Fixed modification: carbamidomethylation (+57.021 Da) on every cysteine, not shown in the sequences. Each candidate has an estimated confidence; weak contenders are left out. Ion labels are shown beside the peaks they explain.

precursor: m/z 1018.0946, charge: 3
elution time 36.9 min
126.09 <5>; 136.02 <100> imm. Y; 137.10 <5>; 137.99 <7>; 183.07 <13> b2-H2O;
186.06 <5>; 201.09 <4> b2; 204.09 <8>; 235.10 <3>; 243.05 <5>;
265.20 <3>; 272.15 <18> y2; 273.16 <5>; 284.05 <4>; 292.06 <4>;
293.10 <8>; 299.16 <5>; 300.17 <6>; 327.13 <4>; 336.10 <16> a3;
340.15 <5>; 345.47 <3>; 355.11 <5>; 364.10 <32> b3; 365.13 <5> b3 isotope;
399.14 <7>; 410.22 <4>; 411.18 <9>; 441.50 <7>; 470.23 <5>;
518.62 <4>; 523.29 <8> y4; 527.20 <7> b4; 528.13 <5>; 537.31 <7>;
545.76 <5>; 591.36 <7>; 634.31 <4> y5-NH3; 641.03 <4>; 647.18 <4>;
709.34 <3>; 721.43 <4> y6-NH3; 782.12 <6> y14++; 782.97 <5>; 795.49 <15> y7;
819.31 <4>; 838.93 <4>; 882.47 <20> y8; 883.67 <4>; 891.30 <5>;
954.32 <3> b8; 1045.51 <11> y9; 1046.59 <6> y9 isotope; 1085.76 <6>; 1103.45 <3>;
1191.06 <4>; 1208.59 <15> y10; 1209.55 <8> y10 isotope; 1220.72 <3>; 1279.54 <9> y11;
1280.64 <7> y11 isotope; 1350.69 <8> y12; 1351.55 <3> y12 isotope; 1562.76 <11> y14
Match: (+42.01)-SAYYQNNAYEEDPDAAYYSGSQNHPR - firm
Molecular formula: C132H178N36O49
Monoisotopic mass: 3051.2543 Da
Cleavages seen: 13 of 25
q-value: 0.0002
Precursor neutral mass: 3051.262 Da
Order not shown by the fragments: S1-A2, Q5-A8, Y9-D12, P13-D14, G20-Q22, N23-H24, P25-R26

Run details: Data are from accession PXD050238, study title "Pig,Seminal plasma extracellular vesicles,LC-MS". Sample origin: Sus scrofa domesticus. Experimental condition: strain: Yorkshire; material: seminal plasma extracellular vesicles; extract: ultracentrifugation-isolated vesicles, urea lysis, FASP trypsin digest. enzyme=trypsin. Run on Orbitrap Fusion, fragmented with HCD. MS2 resolution: low (0.5 m/z tolerance).